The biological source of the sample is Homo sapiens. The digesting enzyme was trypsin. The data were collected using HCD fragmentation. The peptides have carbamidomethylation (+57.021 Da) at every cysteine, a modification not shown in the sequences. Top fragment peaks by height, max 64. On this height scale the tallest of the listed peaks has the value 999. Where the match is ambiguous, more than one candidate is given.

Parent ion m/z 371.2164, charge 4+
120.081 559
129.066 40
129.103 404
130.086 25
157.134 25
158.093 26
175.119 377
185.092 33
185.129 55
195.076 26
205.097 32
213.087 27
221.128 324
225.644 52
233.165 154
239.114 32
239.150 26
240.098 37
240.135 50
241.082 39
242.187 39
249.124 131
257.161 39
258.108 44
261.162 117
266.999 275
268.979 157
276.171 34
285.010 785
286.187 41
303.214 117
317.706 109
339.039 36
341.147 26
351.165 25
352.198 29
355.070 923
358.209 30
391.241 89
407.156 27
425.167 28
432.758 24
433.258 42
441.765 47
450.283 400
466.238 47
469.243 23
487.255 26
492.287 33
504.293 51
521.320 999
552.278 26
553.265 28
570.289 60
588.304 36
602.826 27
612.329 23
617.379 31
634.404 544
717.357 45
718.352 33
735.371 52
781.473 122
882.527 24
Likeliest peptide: LKQETTFLAFKR, probability 0.99
Elemental formula: C69H112N18O18 | Monoisotopic mass: 1480.8402 Da | Cleavages seen: 9 of 11
Identified fragments: 120.08 imm(F), 157.13 LA-CO internal, 158.09 y1-NH3, 175.12 y1, 185.13 LA internal, 221.13 TF-CO internal, 225.64 y3 2+, 240.10 QE-H2O internal, 242.19 b2, 249.12 TF internal, 257.16 KQ internal, 258.11 QE internal, 261.16 y4 2+, 276.17 FK internal, 286.19 y2-NH3, 303.21 y2, 317.71 y5 2+, 391.24 y6 2+, 432.76 y7-H2O 2+, 433.26 y3-NH3, 441.77 y7 2+, 450.28 y3, 487.26 KQET internal, 492.29 y8 2+, 504.29 y4-NH3, 521.32 y4, 612.33 y10-NH3 2+, 617.38 y5-NH3, 634.40 y5, 781.47 y6, 882.53 y7